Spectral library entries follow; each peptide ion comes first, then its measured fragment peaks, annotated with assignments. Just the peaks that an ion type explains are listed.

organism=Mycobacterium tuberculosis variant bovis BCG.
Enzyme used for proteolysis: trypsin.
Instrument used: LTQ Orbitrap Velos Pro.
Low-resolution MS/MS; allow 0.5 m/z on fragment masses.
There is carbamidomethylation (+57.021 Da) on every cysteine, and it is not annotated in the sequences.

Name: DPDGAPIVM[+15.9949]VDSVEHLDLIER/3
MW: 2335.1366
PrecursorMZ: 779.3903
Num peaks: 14
385.17 2 b4
428.18 3 a5
438.18 2 b5-18
456.19 18 b5
457.19 5 b5+i
628.01 10 y16^3
758.35 8 y6
765.59 2 b8
766.44 1 b8+i
836.11 5 y14^2
941.29 100 y16^2
976.75 6 y17^2
1005.30 11 y18^2
1062.80 6 y19^2
Certainty: 0.99

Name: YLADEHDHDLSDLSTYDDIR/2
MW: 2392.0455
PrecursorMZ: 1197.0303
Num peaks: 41
403.24 11 y3
729.41 12 b6
782.43 13 y6
783.45 7 y6+i
844.40 64 b7
845.37 26 b7+i
869.46 40 y7
870.45 10 y7+i
892.68 8 y15-18^2
901.66 31 y15^2
966.16 53 y16^2
981.48 31 b8
982.54 100 y8
983.56 41 y8+i
1023.76 18 y17^2
1059.26 41 y18^2
1079.56 10 y9-18
1096.47 75 b9
1184.66 40 y10
1185.66 17 y10+i
1209.62 12 b10
1278.68 13 b11-18
1296.68 10 b11
1297.67 85 y11
1298.73 38 y11+i
1393.67 14 b12-18
1394.61 14 y12-18 or b12-17
1411.67 80 b12
1412.69 77 y12
1413.64 40 y12+i
1524.72 19 b13
1525.81 20 b13+i
1531.83 9 y13-18
1549.79 87 y13
1550.80 57 y13+i
1611.63 9 b14
1664.81 32 y14
1665.80 25 y14+i
1801.83 10 y15
1990.93 21 b17
1991.97 19 b17+i
Certainty: 0.99

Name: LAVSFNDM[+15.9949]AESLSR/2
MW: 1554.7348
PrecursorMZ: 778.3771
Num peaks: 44
262.23 14 y2
284.26 5 b3
371.26 6 b4
375.29 12 y3
462.35 51 y4
463.38 8 y4+i
500.31 7 b5-18
518.37 8 b5
519.70 6 y9^2
591.39 28 y5
592.46 6 y5+i
593.55 21 y10^2
614.49 6 b6-18
628.06 9 y11-18^2
632.49 8 b6
637.00 50 y11^2
662.44 33 y6
663.51 9 y6+i
677.61 18 y12-18^2
686.55 100 y12^2
722.03 14 y13^2
769.56 12 p-18^2
809.43 28 y7
810.46 7 y7+i
877.46 9 b8-17
924.50 46 y8
925.49 15 y8+i
948.56 5 b9-17
965.58 6 b9
1038.52 83 y9
1039.53 33 y9+i
1076.57 5 b10-18
1077.59 7 b10-17
1094.53 17 b10
1095.55 8 b10+i
1168.56 5 y10-17
1185.58 36 y10
1186.56 20 y10+i
1254.68 6 y11-18
1272.61 74 y11
1273.61 35 y11+i
1276.59 6 b12-18
1294.66 7 b12
1371.69 7 y12
Certainty: 0.99